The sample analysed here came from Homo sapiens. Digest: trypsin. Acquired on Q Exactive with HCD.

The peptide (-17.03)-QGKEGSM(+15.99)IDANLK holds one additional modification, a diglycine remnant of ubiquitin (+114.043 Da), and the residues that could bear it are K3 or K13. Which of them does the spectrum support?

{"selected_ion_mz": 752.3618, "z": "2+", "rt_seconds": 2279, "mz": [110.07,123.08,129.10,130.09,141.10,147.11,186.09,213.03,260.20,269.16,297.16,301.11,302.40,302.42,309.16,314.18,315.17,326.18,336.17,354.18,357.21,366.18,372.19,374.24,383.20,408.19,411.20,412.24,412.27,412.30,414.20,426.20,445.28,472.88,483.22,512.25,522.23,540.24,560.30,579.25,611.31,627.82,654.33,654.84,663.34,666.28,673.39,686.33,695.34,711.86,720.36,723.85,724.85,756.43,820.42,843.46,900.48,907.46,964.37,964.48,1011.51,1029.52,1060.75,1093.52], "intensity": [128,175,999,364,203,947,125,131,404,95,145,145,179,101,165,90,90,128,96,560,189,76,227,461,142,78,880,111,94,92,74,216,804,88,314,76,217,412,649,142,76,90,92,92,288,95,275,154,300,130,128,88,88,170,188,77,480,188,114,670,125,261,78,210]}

y1+ at 147.11, b3+ at 411.20 and y4+ at 445.28 will fit K3 but will not fit K13. The location is K3: (-17.03)-QGK(+114.04)EGSM(+15.99)IDANLK.

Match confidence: 0.98
Annotation: 129.10 -> y1-H2O+, 130.09 -> y1-NH3+, 147.11 -> y1+, 186.09 -> int. AN, 260.20 -> y2+, 301.11 -> int. DAN, 354.18 -> int. K(+114.04)E-H2O, 357.21 -> y3-NH3+, 372.19 -> int. K(+114.04)E, 374.24 -> y3+, 383.20 -> a3+, 411.20 -> b3+, 414.20 -> int. IDAN, 445.28 -> y4+, 512.25 -> a4+, 522.23 -> b4-H2O+, 540.24 -> b4+, 560.30 -> y5+, 579.25 -> b5-H2O+, 666.28 -> b6-H2O+, 673.39 -> y6+, 720.36 -> precursor-CH4SO++, 756.43 -> y7-CH4SO+, 820.42 -> y7+, 843.46 -> y8-CH4SO+, 900.48 -> y9-CH4SO+, 907.46 -> y8+, 964.48 -> y9+, 1029.52 -> y10-CH4SO+, 1093.52 -> y10+